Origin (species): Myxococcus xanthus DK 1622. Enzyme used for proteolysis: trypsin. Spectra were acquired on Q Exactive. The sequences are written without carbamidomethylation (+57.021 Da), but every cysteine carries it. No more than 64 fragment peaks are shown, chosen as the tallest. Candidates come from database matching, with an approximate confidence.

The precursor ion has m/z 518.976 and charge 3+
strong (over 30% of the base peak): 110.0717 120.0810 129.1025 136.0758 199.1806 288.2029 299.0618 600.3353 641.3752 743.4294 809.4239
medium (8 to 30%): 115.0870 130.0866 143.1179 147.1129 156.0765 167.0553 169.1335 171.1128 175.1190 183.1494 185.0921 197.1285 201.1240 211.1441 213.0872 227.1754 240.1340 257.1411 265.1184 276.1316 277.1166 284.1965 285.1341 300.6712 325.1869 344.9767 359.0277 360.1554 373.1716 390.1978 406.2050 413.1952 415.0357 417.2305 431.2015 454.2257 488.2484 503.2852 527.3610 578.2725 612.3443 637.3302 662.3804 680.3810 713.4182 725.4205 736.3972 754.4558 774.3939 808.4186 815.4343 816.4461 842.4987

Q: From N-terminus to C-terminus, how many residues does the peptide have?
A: 14 residues.

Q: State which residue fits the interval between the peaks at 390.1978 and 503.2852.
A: The spacing of 113.0874 matches leucine or isoleucine (L/I), whose residue mass is 113.0841.

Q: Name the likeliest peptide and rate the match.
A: KTIALSEVLPLNEK (99%)

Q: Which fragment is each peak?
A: y1-H2O (129.1025), y1-NH3 (130.0866), y1 (147.1129), y5 2+ (300.6712), internal-PLN (325.1869), y3-NH3 (373.1716), y3 (390.1978), y4 (503.2852), y5 (600.3353), y6 (713.4182), b7-H2O (725.4205), b7 (743.4294), b8 (842.4987)

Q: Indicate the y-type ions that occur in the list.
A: y1, y3, y4, y5 and y6.

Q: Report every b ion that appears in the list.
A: b7 and b8.

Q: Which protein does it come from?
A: Type II/IV secretion system ATPase, TadA family (MXAN_0759, Q1DE98), residues 345 to 358.